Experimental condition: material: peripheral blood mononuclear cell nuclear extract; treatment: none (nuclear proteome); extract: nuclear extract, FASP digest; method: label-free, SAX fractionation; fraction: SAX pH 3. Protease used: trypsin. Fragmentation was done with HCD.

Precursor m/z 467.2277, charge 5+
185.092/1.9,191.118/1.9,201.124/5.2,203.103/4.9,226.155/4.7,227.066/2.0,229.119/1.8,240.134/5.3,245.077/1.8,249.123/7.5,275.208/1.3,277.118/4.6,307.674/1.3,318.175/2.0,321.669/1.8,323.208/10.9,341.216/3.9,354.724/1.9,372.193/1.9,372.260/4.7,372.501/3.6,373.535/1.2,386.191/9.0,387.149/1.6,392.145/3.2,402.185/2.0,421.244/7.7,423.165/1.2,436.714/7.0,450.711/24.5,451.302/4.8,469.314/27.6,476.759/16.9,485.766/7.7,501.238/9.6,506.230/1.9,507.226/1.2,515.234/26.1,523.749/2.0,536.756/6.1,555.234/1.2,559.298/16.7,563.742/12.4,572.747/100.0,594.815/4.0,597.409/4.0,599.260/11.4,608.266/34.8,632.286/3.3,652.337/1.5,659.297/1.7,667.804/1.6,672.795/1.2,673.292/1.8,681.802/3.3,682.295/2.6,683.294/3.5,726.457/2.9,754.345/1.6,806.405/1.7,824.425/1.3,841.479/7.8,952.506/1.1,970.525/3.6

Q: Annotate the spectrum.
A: 275.208 y2 +KK, 372.260 y3 +P, 469.314 y4 +P, 597.409 y5 +K, 726.457 y6 +E, 841.479 y7 +D, 421.244 y7++, 970.525 y8 +E, 485.766 y8++, 559.298 y9++ +F, 594.815 y10++ +A, 652.337 y11++ +D, 321.669 b5++, 386.191 b6++ +E, 450.711 b7++ +E, 515.234 b8++ +E, 572.747 b9++ +D, 608.266 b10++ +A, 681.802 b11++ +F, 451.302 y4-H2O, 354.724 y6-H2O++, 952.506 y8-H2O, 476.759 y8-H2O++, 754.345 b6-NH3, 506.230 b8-H2O++, 563.742 b9-H2O++, 599.260 b10-H2O++, 672.795 b11-H2O++, 673.292 b11-NH3++, 226.155 int(KP), 227.066 int(ED-H2O), 245.077 int(ED), 249.123 int(FE-CO), 277.118 int(FE), 323.208 int(KPP), 392.145 int(FED)

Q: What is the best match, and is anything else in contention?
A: ARREEEEEDAFEDEKPPKK
Est. probability: 0.99
Other contenders: none close

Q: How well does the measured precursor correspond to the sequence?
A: The m/z should be 467.2269 in theory, so the error is +1.8 ppm.